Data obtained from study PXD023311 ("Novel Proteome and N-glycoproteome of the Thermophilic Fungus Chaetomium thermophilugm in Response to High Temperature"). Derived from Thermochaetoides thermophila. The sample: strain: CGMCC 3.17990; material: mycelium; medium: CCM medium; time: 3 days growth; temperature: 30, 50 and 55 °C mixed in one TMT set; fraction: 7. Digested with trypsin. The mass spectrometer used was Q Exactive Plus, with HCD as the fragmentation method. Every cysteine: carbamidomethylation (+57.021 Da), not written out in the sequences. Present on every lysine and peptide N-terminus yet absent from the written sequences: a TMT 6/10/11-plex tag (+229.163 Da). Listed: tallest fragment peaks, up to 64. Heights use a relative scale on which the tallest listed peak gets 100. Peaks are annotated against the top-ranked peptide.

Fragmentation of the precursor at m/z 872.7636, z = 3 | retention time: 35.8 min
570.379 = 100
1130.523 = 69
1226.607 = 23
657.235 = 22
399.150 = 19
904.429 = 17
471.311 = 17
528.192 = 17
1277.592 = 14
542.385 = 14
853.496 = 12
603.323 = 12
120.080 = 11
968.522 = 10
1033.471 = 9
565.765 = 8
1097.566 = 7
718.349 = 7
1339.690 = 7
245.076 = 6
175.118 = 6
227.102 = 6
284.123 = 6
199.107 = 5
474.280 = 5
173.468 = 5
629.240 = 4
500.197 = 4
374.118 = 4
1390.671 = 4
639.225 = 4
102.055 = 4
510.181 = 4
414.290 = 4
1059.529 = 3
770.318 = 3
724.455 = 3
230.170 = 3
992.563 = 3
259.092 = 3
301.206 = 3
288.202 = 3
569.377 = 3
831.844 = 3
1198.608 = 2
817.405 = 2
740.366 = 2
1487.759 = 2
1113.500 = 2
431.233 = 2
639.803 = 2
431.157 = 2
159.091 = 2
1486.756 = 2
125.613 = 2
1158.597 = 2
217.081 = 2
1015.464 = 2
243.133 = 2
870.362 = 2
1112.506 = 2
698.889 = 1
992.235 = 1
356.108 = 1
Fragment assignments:
102.06 → Imm-E
120.08 → Imm-F
159.09 → Imm-W
175.12 → y1
199.11 → int PE-CO
217.08 → int ED-CO
227.10 → int PE
230.17 → intact tag
243.13 → int EL
245.08 → int ED
259.09 → int EE
284.12 → int PGE
288.20 → y2
301.21 → b1
356.11 → int EDE-H2O
374.12 → int EDE
399.15 → int PGED
414.29 → b2
431.16 → int EWD
471.31 → b3
474.28 → y3
528.19 → int PGEDE
542.39 → a4
565.77 → y8²⁺
570.38 → b4
603.32 → y4
657.24 → int PGEDEE
718.35 → y5
724.46 → b6
853.50 → b7
904.43 → y6
968.52 → b8
1015.46 → y7-H2O
1033.47 → y7
1097.57 → b9
1112.51 → y8-H2O
1113.50 → y8-NH3
1130.52 → y8
1198.61 → a10
1226.61 → b10
1277.59 → y9
1339.69 → b11
1390.67 → y10
1486.76 → b12
1487.76 → b12 iso1
Best hit: ALGVPGEDEELFPEWDEWLR
P(correct): 99%
Chemical formula: C118[13C]4H175N26[15N]O37
Calculated monoisotopic mass: 2615.2747 Da
Precursor error: -2.2 ppm
Intensity explained: 90%
Bonds covered: 18 of 19
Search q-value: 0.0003
Protein: Coatomer subunit beta' (CTHT_0037490, G0S7Y9)
Precursor neutral mass: 2615.269 Da